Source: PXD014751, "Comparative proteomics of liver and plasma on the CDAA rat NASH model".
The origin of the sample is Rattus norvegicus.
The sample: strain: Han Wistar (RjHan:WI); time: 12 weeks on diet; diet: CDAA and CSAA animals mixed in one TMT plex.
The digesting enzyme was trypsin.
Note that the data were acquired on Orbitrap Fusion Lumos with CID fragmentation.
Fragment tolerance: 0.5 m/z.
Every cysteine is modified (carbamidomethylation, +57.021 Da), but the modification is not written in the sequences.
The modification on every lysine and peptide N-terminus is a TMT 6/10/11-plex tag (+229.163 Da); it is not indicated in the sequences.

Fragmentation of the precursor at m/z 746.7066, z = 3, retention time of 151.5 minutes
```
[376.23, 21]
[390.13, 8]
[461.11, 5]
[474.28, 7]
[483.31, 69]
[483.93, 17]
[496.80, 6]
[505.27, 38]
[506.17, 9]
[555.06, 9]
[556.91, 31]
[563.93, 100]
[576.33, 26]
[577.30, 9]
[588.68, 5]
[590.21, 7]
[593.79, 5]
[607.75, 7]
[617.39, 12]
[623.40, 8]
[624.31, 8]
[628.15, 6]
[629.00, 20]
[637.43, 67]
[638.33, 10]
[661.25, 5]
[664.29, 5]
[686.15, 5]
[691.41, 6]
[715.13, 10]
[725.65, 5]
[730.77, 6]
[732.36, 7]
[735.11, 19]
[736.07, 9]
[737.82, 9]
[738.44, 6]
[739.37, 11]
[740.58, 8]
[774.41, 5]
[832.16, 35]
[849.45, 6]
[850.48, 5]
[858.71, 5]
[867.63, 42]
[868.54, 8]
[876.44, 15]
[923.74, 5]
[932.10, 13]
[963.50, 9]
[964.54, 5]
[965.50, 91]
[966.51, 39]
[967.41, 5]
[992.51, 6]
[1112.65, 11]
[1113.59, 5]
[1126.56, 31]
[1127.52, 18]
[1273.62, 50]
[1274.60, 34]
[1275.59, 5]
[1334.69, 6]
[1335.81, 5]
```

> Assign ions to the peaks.
376.23 (y1), 505.27 (y2), 576.33 (y3), 739.37 (y4), 965.50 (y6), 483.31 (y6++), 1112.65 (y7), 556.91 (y7++), 774.41 (y11++), 691.41 (b4), 849.45 (b6), 963.50 (b7), 1126.56 (b8), 563.93 (b8++), 1273.62 (b9), 637.43 (b9++), 832.16 (b12++), 867.63 (b13++), 932.10 (b14++), 506.17 (y2 isotope), 577.30 (y3 isotope), 964.54 (b7 isotope), 966.51 (y6 isotope), 1113.59 (y7 isotope), 1127.52 (b8 isotope), 1274.60 (b9 isotope)

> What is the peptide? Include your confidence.
NSPYGTNYFPEYAEK
Match probability: 99%

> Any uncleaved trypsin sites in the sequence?
There are none.

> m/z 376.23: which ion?
Identity of m/z 376.23: y1 - the last residue (K), charge 1+.

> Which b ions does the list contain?
b4, b6, b7, b8, b9, b12, b13 and b14.

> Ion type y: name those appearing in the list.
y1, y2, y3, y4, y6, y7 and y11.